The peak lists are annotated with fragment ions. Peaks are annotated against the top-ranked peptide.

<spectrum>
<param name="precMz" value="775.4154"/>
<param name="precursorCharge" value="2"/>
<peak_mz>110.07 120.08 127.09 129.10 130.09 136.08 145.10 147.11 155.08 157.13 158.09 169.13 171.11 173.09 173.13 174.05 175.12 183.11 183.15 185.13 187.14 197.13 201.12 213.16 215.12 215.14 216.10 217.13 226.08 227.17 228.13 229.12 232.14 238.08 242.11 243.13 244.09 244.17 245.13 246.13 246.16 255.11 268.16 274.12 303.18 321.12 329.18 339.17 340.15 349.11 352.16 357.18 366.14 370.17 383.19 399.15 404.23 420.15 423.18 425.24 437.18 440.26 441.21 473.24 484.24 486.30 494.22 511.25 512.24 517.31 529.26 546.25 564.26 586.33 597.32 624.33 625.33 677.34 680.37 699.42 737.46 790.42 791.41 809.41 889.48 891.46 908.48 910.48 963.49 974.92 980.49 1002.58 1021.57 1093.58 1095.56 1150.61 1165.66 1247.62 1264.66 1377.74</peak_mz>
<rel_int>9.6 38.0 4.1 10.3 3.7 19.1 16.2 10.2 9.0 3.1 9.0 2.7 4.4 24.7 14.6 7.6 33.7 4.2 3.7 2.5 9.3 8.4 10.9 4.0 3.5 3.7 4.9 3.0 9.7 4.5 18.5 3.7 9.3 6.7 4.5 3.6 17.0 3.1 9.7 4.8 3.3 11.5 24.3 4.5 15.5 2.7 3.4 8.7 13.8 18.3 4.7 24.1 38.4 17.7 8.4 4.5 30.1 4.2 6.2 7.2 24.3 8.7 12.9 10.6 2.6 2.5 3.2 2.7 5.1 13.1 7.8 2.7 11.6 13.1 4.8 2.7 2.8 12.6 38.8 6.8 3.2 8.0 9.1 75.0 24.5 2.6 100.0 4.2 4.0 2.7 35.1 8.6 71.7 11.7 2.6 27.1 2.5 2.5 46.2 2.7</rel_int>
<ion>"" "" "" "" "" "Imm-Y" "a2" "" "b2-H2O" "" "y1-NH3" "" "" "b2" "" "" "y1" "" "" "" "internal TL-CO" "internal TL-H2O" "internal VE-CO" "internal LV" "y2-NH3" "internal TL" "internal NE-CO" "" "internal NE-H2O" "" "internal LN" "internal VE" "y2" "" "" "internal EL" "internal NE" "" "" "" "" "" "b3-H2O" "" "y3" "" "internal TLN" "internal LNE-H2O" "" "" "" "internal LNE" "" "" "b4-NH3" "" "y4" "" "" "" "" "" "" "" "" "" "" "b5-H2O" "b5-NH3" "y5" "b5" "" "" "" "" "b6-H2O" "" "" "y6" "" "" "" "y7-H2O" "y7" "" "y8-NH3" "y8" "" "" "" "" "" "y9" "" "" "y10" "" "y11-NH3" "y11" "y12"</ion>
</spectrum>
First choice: ATLNELVEYITAGR
Estimated confidence: 99%
Calculated monoisotopic mass: 1548.8148 Da; Bonds covered: 12 of 13; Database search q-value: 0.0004; Taxon: Spodoptera frugiperda; Residues whose order the peaks leave open: A1-T2

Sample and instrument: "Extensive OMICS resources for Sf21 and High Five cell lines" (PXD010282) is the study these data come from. Species listed for the study: Spodoptera frugiperda and Trichoplusia ni. Recorded for this sample: strain: Sf21; material: cells; extract: tryptic peptides, high pH reversed-phase prefractionated; method: MaxQuant Andromeda peak list, HCD FTMS. Protease: trypsin. Peaks come from MaxQuant's processed lists, in which most multiply charged fragments are given as 1+.